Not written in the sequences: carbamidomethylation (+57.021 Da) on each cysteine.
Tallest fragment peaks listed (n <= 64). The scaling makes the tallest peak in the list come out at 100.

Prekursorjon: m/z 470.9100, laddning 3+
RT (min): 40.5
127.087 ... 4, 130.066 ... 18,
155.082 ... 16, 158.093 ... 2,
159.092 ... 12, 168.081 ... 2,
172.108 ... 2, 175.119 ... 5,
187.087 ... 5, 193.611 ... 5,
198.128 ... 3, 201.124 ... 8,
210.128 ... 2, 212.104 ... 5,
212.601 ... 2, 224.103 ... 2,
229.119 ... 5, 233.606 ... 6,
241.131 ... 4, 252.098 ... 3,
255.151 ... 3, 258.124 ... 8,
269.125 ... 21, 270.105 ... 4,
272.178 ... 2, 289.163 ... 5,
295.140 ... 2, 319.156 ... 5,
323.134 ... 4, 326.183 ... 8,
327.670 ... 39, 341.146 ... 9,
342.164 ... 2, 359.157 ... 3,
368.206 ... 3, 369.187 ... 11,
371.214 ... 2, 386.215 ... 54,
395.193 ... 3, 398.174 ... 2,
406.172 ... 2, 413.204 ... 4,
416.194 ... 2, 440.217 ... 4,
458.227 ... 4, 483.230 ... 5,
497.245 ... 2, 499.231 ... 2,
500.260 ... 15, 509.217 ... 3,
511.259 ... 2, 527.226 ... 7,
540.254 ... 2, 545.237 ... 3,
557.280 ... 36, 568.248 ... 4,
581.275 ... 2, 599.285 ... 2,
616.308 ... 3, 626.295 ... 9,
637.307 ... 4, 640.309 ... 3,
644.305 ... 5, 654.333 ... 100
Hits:
- VEGTAWLPGNPGGR (99%)
Mods: none
Monoisotopic mass: 1409.7052 Da
Precursor error: +2.1 ppm
Cleavages seen: 9 of 13
Observed mass: 1409.708 Da
Annotated peaks: y7 654.33; y4 386.22; y7++ 327.67; y6 557.28; int PGN 269.13; int PG 155.08; y5 500.26; imm W 159.09; y4-NH3 369.19; b6-H2O 626.30; a2 201.12; int AW 258.12; y3 289.16; b6 644.31; y4++ 193.61; int NP 212.10; b2 229.12; y7-NH3++ 319.16; y1 175.12; y5-NH3 483.23; b5-H2O 440.22; y7-NH3 637.31; int PG-CO 127.09; b5 458.23; int EGTA 359.16; y4-H2O 368.21; a6 616.31; y1-NH3 158.09; int GTAW 416.19; y6-NH3 540.25

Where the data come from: In terms of species, the sample is from Homo sapiens. For digestion, trypsin was used. Spectra were acquired by HCD fragmentation.